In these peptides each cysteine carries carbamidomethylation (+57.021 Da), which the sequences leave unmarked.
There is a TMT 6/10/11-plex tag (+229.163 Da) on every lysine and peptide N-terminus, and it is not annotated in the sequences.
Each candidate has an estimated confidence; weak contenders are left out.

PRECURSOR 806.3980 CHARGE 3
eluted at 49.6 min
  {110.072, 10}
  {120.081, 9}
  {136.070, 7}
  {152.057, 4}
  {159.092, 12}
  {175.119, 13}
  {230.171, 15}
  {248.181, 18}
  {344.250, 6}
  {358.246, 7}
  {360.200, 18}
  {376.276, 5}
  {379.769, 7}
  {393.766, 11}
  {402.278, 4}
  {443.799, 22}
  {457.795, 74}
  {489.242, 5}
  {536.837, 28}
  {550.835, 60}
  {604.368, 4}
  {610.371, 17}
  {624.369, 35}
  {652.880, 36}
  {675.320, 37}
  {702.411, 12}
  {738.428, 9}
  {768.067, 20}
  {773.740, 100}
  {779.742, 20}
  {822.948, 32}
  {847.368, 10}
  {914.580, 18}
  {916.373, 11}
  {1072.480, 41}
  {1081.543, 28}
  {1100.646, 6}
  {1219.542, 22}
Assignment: KGAAQWFGVS[Phospho]GDWEGQR [99%]
Modifications: phosphorylation on S10 | Calculated monoisotopic mass: 2416.1731 Da | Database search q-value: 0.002 | From protein: Inactive rhomboid protein 2 (RHBDF2, Q6PJF5) | Position in protein: 120-136 | Organism: Homo sapiens | Stretches of unproven order: K1-A3, G11-D12, G15-Q16
Fragment annotation: precursor-H3PO4+++ at 773.74 | b5++ at 457.80 | b6++ at 550.84 | y10-H3PO4+ at 1072.48 | y5+ at 675.32 | b8++ at 652.88 | b7++ at 624.37 | b12-H3PO4++ at 822.95 | y11-H3PO4+ at 1219.54 | y3+ at 360.20 | b5+ at 914.58 | whole tag at 230.17 | y1+ at 175.12 | immonium W at 159.09 | b9++ at 702.41 | b4++ at 393.77 | y7+ at 847.37 | immonium F at 120.08 | b3++ at 358.25 | y4+ at 489.24

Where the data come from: In terms of species, the sample is from Homo sapiens. The study compares two structurally related multi-kinase inhibitors, foretinib and cabozantinib, in lung cancer cells to explain their different anticancer activity. This dataset holds IMAC phosphoproteomics of H1155 cells treated with either drug or DMSO in duplicate, with all six samples combined in one TMT 6-plex pool and split into fractions. H1155 cells treated 3 h with 1 µM drug or DMSO; TMT 6-plex labelling, basic pH reversed-phase fractionation into 12 fractions, IMAC phosphopeptide enrichment; nano C18 LC, 120 min gradient, Q Exactive Plus data-dependent MS/MS. Recorded for this sample: strain: NCI-H1155; material: cells; health: lung cancer cell line; dose: 1 µM; time: 3 h; extract: IMAC phosphopeptide enrichment; tmt channels: DMSO vehicle, foretinib, cabozantinib (duplicates each). Proteins were digested with trypsin.